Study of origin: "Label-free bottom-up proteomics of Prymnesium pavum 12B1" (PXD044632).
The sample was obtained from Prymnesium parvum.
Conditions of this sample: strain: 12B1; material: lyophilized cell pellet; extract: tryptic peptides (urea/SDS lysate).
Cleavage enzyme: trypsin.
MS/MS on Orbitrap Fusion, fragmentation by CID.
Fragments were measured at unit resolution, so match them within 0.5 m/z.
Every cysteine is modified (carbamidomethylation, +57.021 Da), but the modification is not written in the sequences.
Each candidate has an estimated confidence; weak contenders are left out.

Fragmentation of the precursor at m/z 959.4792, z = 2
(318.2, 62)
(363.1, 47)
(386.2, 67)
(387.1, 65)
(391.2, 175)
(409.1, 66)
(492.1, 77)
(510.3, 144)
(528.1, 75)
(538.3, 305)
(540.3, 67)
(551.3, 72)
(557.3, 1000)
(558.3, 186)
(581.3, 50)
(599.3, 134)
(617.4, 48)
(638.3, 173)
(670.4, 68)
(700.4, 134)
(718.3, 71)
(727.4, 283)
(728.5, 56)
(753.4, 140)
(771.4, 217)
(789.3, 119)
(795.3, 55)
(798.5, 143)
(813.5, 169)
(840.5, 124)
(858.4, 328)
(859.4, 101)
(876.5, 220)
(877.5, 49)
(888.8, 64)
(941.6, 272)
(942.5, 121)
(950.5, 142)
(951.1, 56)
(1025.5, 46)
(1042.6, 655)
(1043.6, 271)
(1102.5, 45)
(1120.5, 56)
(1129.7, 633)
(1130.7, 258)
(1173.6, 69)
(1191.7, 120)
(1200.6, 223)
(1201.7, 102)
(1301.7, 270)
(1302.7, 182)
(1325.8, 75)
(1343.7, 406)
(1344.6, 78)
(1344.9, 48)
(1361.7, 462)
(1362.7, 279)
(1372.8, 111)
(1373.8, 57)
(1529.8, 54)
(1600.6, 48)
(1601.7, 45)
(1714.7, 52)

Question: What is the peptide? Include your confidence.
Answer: AATSGGTATASPFAGLPAANGK, 99%

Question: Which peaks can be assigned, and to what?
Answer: y3 318.2, b7-H2O 528.1, y6-NH3 540.3, y6 557.3, y6+i 558.3, b8-H2O 599.3, b8 617.4, y7 670.4, b9-H2O 700.4, b9 718.3, y8 727.4, y8+i 728.5, b10-H2O 771.4, b10 789.3, y9 798.5, b11-H2O 858.4, b11-H2O+i 859.4, b11 876.5, b11+i 877.5, prec-H2O^2 950.5, y11-NH3 1025.5, y11 1042.6, y11+i 1043.6, b13-H2O 1102.5, b13 1120.5, y12 1129.7, y12+i 1130.7, b14-H2O 1173.6, b14 1191.7, y13 1200.6, y13+i 1201.7, y14 1301.7, y14+i 1302.7, b16-H2O 1343.7, b16-H2O+i 1344.6, b16 1361.7, b16+i 1362.7, y15 1372.8, y15+i 1373.8, b18 1529.8, b20 1714.7

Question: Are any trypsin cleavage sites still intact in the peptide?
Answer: No.

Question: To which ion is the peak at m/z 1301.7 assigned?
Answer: You are looking at y14 at m/z 1301.7, which corresponds to the last 14 residues (TASPFAGLPAANGK), charge 1+.

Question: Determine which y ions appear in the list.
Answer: y3, y6, y7, y8, y9, y11, y12, y13, y14 and y15.